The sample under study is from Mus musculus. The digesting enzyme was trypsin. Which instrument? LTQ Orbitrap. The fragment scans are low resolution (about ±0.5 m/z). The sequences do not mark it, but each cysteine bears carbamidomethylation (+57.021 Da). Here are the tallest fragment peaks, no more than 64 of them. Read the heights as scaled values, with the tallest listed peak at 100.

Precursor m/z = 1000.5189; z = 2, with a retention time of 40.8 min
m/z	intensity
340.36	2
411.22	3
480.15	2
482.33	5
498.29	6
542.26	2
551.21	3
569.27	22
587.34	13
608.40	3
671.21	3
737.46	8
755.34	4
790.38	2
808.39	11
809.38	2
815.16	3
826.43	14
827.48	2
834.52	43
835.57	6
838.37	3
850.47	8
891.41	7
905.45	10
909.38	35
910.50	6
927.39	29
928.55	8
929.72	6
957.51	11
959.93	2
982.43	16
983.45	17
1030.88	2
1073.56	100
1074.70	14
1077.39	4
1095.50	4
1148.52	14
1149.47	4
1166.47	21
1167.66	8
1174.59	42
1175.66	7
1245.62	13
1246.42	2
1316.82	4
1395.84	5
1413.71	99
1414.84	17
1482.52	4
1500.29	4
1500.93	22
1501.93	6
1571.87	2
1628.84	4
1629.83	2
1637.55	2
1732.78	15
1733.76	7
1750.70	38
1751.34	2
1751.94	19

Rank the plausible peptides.
AASAAGASPAATPAAPESGTIPK(+6) (firm)

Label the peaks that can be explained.
608.40 is y6, 834.52 is y8, 905.45 is y9, 1073.56 is y11, 1174.59 is y12, 1245.62 is y13, 1413.71 is y15, 1500.93 is y16, 1571.87 is y17, 1628.84 is y18, 850.47 is y19++, 587.34 is b8, 755.34 is b10, 826.43 is b11, 927.39 is b12, 1095.50 is b14, 1166.47 is b15, 1750.70 is b21, 1395.84 is y15-H2O, 411.22 is b6-H2O, 482.33 is b7-H2O, 569.27 is b8-H2O, 808.39 is b11-H2O, 909.38 is b12-H2O, 1077.39 is b14-H2O, 1148.52 is b15-H2O, 1732.78 is b21-H2O, 827.48 is b11 isotope, 835.57 is y8 isotope, 910.50 is b12-H2O isotope, 928.55 is b12 isotope, 1074.70 is y11 isotope, 1149.47 is b15-H2O isotope, 1167.66 is b15 isotope, 1175.66 is y12 isotope, 1414.84 is y15 isotope, 1501.93 is y16 isotope, 1629.83 is y18 isotope, 1733.76 is b21-H2O isotope

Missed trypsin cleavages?
No, none.

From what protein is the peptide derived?
Alkyldihydroxyacetonephosphate synthase, peroxisomal (Agps, Q8C0I1), residues 50 to 72.

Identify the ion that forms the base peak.
m/z 1073.56 is assigned as y11, that is, the last 11 residues (PAAPESGTIPK), charge 1+.